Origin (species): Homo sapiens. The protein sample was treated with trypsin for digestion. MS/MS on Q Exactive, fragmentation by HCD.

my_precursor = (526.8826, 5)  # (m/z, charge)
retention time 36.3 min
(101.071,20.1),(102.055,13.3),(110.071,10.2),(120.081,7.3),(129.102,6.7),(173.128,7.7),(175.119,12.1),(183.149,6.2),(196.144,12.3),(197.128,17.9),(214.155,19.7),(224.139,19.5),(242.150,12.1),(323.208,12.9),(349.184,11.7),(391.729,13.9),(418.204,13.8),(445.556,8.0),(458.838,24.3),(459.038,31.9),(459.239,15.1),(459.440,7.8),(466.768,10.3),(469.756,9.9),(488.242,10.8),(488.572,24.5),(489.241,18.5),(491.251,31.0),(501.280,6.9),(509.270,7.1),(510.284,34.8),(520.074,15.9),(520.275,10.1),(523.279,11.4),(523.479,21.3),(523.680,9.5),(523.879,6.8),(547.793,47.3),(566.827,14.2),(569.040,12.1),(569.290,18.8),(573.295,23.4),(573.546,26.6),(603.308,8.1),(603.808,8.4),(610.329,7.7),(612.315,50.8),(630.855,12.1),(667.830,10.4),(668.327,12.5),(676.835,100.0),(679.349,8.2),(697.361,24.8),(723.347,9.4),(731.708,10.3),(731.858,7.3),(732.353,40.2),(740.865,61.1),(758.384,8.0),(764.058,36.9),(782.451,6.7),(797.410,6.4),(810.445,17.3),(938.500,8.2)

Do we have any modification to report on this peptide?
No, none to report.

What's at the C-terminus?
Arginine (R).

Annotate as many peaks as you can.
  101.07 a1
  102.06 imm. E
  110.07 imm. H
  175.12 y1
  197.13 int. VP
  214.16 a2
  224.14 b2-H2O
  242.15 b2
  323.21 b3-H2O
  418.20 y3
  458.84 y19^5+
  459.04 y19^5+ iso1
  459.24 y19^5+ iso2
  459.44 y19^5+ iso3
  466.77 b8-H2O^2+
  489.24 y4
  491.25 y8^2+
  510.28 b9-H2O^2+
  523.28 prec-H2O^5+
  523.48 prec-NH3^5+
  523.68 prec-NH3^5+ iso1
  523.88 prec-NH3^5+ iso2
  547.79 y9^2+
  566.83 b10-H2O^2+
  603.31 y10-H2O^2+
  603.81 y10-H2O^2+ iso1
  610.33 int. PIRDQ
  612.32 y10^2+
  630.86 b11-H2O^2+
  667.83 y11-H2O^2+
  668.33 y11-NH3^2+
  676.84 y11^2+
  697.36 int. PIRDQS
  731.71 y18^3+
  731.86 y12-H2O^2+
  732.35 y12-NH3^2+
  740.87 y12^2+
  764.06 y19^3+
  797.41 y13^2+

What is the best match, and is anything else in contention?
QLVPIRDQSLQEELARQHANER
Chance of being right: 0.99
Other contenders: none in contention